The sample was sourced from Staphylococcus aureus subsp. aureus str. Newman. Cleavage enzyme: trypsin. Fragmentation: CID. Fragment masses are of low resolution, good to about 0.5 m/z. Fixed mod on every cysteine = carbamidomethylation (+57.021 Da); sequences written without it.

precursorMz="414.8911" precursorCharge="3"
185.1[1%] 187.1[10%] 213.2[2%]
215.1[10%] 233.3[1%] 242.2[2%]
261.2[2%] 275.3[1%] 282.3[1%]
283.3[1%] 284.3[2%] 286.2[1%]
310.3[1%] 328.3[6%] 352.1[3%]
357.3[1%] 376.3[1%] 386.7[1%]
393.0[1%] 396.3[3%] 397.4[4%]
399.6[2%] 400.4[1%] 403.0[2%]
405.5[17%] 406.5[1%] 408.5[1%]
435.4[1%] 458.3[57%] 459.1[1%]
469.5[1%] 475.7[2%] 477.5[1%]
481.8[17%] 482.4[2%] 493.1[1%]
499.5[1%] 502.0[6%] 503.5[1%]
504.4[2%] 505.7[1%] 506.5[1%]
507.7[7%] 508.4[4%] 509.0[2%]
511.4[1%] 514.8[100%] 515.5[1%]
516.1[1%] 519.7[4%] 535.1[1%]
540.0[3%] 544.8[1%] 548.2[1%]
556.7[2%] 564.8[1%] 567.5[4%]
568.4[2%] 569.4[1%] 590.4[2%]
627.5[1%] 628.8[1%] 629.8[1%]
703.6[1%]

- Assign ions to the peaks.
  242.2 -> y2+ +SK(+8), 352.1 -> y6++, 458.3 -> y8++ +PD, 514.8 -> y9++ +L, 215.1 -> b2+ +DV, 328.3 -> b3+ +L, 187.1 -> a2+, 397.4 -> a4+

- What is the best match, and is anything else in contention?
  DVLPDPIHNSK(+8) (very strong, 99%)